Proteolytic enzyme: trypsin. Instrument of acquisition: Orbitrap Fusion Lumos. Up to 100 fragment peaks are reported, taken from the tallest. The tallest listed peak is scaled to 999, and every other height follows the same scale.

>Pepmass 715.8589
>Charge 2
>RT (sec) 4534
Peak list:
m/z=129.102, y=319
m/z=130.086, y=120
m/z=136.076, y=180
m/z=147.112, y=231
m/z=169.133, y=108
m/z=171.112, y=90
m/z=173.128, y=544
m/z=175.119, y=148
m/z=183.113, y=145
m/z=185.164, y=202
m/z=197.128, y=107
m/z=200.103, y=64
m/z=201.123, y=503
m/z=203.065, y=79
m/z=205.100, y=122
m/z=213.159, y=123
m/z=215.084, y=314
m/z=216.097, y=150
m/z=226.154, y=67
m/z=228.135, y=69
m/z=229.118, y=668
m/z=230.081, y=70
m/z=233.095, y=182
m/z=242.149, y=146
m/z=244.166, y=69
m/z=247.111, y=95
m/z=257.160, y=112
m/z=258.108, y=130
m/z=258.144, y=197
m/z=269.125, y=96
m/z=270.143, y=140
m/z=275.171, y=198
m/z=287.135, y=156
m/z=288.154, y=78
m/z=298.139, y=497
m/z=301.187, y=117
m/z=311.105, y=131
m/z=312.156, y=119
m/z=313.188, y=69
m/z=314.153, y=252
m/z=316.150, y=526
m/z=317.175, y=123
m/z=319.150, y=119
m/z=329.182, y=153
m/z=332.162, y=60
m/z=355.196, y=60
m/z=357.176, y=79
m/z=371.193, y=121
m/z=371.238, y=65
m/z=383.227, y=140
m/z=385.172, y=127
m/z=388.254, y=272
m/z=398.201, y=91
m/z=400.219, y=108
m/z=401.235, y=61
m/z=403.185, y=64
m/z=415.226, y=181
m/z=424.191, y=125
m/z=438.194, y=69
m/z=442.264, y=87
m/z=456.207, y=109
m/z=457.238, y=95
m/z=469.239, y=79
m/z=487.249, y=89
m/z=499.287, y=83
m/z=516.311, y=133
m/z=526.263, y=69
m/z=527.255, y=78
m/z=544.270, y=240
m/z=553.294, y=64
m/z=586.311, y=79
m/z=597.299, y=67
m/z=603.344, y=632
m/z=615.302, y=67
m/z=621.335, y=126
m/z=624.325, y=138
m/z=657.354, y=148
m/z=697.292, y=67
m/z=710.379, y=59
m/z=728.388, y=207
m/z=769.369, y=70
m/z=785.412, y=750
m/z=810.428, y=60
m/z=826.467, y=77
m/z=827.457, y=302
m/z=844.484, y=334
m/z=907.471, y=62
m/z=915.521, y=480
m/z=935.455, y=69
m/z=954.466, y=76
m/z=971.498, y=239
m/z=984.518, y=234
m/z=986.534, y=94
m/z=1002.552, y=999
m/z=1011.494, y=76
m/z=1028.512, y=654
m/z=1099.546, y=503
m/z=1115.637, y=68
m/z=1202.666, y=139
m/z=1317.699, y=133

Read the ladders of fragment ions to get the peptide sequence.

At charge 2+, a precursor m/z of 715.8589 gives a neutral mass of 1429.703 Da.

Here is the y series, read from the C-terminus and starting from water plus a proton (19.018):
y1 147.112: +128.094 = K
y2 244.166: +97.054 = P
y3 301.187: +57.021 = G
y4 415.226: +114.039 = N
y5 544.270: +129.044 = E
y6 657.354: +113.084 = L/I
y7 728.388: +71.034 = A
y8 785.412: +57.024 = G
y9 971.498: +186.086 = W
y10 1028.512: +57.014 = G
y11 1099.546: +71.034 = A
MH+ - last y ion: 331.16 = a gap of unknown composition

b ladder as read from the N-terminus, with a proton (1.007) as the base:
b2 233.095: +232.088 = a gap that could be M + T
b3 332.162: +99.067 = V

So far the sequence reads (232.088 Da)VAGWGALENGPK, with masses in place of the unread parts. L = Leu or Ile.

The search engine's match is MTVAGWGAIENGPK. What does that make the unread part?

- MT: calculated 232.088, observed 232.088
Its calculated mass is 1429.702 Da, and the precursor gives 1429.703.

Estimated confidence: 99%
Peak assignments:
129.102: y1-H2O
130.086: y1-NH3
147.112: y1
205.100: a2
215.084: b2-H2O
226.154: y2-H2O
228.135: VAG internal
233.095: b2
242.149: GAI internal
244.166: y2
269.125: NGP internal
301.187: y3
314.153: b3-H2O
329.182: TVAG internal
332.162: b3
357.176: IEN internal
371.193: GAIE internal
398.201: y4-NH3
415.226: y4
526.263: y5-H2O
544.270: y5
657.354: y6
710.379: y7-H2O
728.388: y7
785.412: y8
954.466: y9-NH3
971.498: y9
1011.494: y10-NH3
1028.512: y10
1099.546: y11